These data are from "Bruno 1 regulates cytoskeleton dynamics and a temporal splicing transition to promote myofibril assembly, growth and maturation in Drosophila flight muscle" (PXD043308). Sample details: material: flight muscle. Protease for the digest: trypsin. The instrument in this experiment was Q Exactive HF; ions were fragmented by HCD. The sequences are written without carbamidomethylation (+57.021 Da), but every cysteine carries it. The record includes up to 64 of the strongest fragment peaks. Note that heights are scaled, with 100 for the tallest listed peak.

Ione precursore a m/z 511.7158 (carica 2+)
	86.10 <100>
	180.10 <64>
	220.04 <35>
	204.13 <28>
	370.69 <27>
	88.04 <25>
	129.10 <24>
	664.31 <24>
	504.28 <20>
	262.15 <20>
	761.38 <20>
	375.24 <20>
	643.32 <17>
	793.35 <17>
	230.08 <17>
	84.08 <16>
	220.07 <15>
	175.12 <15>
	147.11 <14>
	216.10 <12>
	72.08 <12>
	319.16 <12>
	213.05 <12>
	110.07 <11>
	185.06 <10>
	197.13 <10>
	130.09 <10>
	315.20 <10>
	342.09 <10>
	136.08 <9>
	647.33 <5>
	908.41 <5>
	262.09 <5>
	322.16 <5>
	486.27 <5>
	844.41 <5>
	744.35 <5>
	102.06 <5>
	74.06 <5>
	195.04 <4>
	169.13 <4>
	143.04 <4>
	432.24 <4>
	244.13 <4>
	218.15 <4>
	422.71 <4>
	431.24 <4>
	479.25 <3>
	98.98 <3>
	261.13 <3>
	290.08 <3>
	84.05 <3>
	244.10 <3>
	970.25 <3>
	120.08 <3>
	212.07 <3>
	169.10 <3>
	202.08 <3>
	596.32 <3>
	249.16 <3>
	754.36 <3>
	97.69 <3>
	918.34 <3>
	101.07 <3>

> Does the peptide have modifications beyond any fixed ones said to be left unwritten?
Nope.

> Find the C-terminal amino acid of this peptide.
It is arginine (R).

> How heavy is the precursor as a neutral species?
The calculation (m/z − 1.00728) × 2 returns 1021.417 Da.

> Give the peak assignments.
84.05 (imm. E-H2O), 86.10 (imm. L/I), 88.04 (a1), 102.06 (imm. E), 175.12 (y1), 202.08 (a2), 212.07 (b2-H2O), 213.05 (b2-NH3), 230.08 (b2), 244.13 (y4-NH3^2), 262.15 (y2), 342.09 (b3-NH3), 375.24 (y3), 486.27 (y4-H2O), 504.28 (y4), 664.31 (y5), 793.35 (y6)

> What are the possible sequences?
DNECELSR
Match probability: 99%
Close rivals: nothing close

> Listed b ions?
b2.